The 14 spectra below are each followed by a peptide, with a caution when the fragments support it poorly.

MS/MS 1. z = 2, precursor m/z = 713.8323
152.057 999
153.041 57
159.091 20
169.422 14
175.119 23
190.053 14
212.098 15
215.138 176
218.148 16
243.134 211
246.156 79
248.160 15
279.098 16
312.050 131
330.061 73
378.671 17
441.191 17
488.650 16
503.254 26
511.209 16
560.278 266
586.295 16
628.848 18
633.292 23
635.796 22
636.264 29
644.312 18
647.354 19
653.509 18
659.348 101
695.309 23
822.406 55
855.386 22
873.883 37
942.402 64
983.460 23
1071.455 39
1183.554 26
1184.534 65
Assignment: LELESYDAETEK (fairly confident, 85%)
Calculated monoisotopic mass: 1425.6511 Da
Intensity explained: 20%
Backbone bonds with an ion: 4 of 11
Species: Caenorhabditis elegans
Neutral mass: 1425.650 Da
Annotation:
a(2)	215.138
b(2)	243.134
y(7)	855.386
y(8)	942.402
y(9)	1071.455
y(10)	1184.534

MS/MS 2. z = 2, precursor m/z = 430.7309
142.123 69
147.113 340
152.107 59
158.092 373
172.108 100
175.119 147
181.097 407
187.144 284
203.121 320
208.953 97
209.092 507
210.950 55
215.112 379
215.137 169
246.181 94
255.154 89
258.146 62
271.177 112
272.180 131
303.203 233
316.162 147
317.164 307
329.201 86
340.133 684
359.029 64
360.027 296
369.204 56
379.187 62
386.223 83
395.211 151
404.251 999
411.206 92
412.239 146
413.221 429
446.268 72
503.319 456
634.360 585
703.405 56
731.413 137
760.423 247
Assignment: EPMVTGVK (confident, 99%)
Calculated monoisotopic mass: 859.4473 Da
Intensity explained: 45%
Backbone bonds with an ion: 7 of 7
Species: Caenorhabditis elegans
Neutral mass: 859.447 Da
Annotation:
y(1)	147.113
b(2)-H2O	209.092
y(2)	246.181
int VTG	258.146
y(3)	303.203
b(3)-H2O	340.133
y(4)	404.251
y(5)	503.319
y(6)	634.360
y(7)	731.413

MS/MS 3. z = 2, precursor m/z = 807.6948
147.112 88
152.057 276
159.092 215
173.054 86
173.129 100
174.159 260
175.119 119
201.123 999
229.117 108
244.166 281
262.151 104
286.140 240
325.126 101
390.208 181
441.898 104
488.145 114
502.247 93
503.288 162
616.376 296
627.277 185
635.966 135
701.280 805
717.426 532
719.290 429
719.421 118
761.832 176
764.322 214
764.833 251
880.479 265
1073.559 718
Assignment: unknown
Neutral mass: 1613.375 Da

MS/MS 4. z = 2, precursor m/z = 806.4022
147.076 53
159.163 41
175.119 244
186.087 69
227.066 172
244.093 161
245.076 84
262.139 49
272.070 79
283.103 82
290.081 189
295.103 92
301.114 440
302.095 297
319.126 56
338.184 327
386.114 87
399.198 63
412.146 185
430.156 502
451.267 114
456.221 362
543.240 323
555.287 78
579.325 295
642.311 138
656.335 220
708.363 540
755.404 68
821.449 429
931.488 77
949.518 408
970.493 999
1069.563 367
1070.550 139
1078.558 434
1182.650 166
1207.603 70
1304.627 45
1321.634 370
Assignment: none found
Neutral mass: 1610.790 Da

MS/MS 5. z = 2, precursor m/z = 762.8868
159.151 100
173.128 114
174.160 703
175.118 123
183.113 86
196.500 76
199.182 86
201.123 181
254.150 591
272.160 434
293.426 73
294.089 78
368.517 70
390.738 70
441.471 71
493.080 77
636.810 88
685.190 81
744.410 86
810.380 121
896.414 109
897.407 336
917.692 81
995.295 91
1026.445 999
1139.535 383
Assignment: unidentified
Neutral mass: 1523.759 Da

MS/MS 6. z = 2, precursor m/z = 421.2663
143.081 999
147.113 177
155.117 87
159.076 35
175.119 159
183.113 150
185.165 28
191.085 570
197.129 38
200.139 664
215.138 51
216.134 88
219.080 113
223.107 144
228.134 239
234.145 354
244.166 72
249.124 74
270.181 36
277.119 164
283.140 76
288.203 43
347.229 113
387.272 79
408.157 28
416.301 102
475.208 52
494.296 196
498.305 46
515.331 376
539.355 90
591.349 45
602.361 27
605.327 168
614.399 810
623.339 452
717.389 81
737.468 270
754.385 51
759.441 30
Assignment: NLVQIVR (tentative, 60%)
Neutral mass: 840.518 Da
Annotation:
y(1)	175.119
a(2)	200.139
b(2)	228.134
y(3)	387.272
y(4)-NH3	498.305
y(4)	515.331
y(5)	614.399

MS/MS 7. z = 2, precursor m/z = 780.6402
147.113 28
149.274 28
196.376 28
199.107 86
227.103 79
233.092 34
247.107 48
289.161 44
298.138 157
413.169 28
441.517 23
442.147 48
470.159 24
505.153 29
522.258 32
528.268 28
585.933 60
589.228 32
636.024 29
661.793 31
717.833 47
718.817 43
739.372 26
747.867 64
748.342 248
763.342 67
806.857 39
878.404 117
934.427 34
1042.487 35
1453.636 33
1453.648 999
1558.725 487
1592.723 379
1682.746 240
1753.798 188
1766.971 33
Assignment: no confident match
Neutral mass: 1559.266 Da

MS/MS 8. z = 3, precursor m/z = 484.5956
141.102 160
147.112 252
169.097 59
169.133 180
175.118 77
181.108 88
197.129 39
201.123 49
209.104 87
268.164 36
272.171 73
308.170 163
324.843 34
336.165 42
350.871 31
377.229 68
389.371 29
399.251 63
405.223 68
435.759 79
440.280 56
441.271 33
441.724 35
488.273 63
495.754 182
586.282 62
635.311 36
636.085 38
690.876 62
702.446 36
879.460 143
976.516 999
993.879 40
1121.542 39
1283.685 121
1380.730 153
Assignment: AHTNERGIQNIAK (tentative, 50%)
Neutral mass: 1450.765 Da
Annotation:
y(1)	147.112
a(2)	181.108
y(2)-NH3	201.123
b(2)	209.104
y(12)++	690.876
b(8)	879.460
b(10)	1121.542
y(12)	1380.730

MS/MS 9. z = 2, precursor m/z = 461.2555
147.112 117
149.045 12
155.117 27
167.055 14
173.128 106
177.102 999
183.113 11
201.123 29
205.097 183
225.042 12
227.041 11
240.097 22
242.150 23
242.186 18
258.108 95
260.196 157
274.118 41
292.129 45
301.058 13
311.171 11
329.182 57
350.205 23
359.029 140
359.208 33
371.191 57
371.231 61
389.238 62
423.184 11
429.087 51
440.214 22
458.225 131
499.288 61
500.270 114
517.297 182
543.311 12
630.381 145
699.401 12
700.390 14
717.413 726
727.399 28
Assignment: GFSLQELK (confident, 98%)
Calculated monoisotopic mass: 920.4967 Da
Intensity explained: 91%
Backbone bonds with an ion: 6 of 7
Species: Caenorhabditis elegans
Neutral mass: 920.496 Da
Annotation:
y(1)	147.112
int SL-CO	173.128
a(2)	177.102
int SL-H2O	183.113
int SL	201.123
b(2)	205.097
int QE-H2O	240.097
int LQ	242.150
y(2)-H2O	242.186
int QE	258.108
y(2)	260.196
b(3)-H2O	274.118
b(3)	292.129
int SLQ-H2O	311.171
int SLQ	329.182
y(6)-H2O++	350.205
y(6)++	359.208
int LQE	371.191
y(3)-H2O	371.231
y(3)	389.238
int SLQE	458.225
y(4)-H2O	499.288
y(4)-NH3	500.270
y(4)	517.297
y(5)	630.381
y(6)-H2O	699.401
y(6)-NH3	700.390
y(6)	717.413

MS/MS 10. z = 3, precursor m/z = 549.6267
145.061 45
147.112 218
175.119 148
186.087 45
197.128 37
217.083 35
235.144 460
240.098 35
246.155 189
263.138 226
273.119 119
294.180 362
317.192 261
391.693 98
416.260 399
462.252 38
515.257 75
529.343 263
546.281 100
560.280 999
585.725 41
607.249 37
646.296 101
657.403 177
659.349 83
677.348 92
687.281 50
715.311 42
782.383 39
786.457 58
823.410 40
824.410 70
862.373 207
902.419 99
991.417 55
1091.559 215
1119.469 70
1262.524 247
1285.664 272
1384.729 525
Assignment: YVVHRIQAAEADFK (doubtful, 25%)
Neutral mass: 1645.858 Da
Annotation:
y(1)	147.112
a(2)	235.144
b(2)	263.138
y(2)	294.180
b(12)++	677.348
y(11)	1285.664
y(12)	1384.729

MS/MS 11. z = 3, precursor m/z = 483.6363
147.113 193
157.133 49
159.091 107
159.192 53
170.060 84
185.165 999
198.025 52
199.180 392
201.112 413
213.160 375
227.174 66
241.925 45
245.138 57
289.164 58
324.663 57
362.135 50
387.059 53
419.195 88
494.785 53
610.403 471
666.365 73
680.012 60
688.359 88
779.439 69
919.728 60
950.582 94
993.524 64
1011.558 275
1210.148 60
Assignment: unidentified
Neutral mass: 1447.887 Da

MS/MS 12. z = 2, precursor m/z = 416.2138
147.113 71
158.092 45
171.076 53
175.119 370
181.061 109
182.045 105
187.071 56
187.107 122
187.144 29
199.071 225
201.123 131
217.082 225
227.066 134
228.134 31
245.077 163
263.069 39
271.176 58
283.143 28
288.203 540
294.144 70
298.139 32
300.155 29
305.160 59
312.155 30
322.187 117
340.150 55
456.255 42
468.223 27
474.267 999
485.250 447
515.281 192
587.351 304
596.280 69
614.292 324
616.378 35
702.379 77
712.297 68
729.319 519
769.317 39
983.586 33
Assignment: EDLGEIR (fairly confident, 85%)
Calculated monoisotopic mass: 830.4134 Da
Intensity explained: 51%
Backbone bonds with an ion: 5 of 6
Neutral mass: 830.413 Da
Annotation:
y(1)-NH3	158.092
y(1)	175.119
int GE	187.071
a(2)	217.082
b(2)-H2O	227.066
b(2)	245.077
y(2)-NH3	271.176
y(2)	288.203
int LGE	300.155
b(3)-H2O	340.150
y(4)-H2O	456.255
y(4)	474.267
y(5)	587.351
y(6)	702.379

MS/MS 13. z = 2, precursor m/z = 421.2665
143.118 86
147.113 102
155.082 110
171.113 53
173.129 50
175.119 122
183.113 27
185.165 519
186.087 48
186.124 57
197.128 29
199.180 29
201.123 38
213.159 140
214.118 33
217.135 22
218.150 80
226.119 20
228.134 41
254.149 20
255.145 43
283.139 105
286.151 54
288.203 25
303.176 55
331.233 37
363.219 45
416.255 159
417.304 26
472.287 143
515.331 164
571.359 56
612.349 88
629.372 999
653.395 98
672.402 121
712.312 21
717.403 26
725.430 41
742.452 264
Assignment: VLNVLQR (confident, 98%)
Calculated monoisotopic mass: 840.5181 Da
Intensity explained: 66%
Backbone bonds with an ion: 6 of 6
Species: Caenorhabditis elegans
Neutral mass: 840.518 Da
Annotation:
y(1)	175.119
a(2)	185.165
int NV-CO	186.124
b(2)	213.159
int NV	214.118
int LN	228.134
y(2)-NH3	286.151
y(2)	303.176
y(6)-NH3++	363.219
y(3)	416.255
y(4)	515.331
y(5)-NH3	612.349
y(5)	629.372
y(6)-NH3	725.430
y(6)	742.452

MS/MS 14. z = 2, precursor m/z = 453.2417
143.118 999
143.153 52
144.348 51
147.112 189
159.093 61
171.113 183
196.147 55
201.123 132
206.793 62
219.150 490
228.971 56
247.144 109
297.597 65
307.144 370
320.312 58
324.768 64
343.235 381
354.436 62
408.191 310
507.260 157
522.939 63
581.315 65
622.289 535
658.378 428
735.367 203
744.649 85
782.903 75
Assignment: GLLDVTC(+57.02)K (confident, 98%)
Calculated monoisotopic mass: 904.4688 Da
Intensity explained: 57%
Backbone bonds with an ion: 6 of 7
Species: Caenorhabditis elegans
Neutral mass: 904.469 Da
Annotation:
a(2)	143.118
y(1)	147.112
b(2)	171.113
int VT	201.123
y(2)	307.144
y(3)	408.191
y(4)	507.260
y(5)	622.289
y(6)	735.367

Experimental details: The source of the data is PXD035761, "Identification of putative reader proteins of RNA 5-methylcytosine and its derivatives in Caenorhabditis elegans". The biological source of the sample is Caenorhabditis elegans. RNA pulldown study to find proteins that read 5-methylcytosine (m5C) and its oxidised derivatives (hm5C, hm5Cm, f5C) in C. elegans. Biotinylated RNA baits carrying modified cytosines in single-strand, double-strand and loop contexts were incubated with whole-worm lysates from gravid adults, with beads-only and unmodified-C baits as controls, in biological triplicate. The digestion used trypsin. Source instrument: Q Exactive. Fragments with a clear isotope pattern were recalculated as singly charged ions.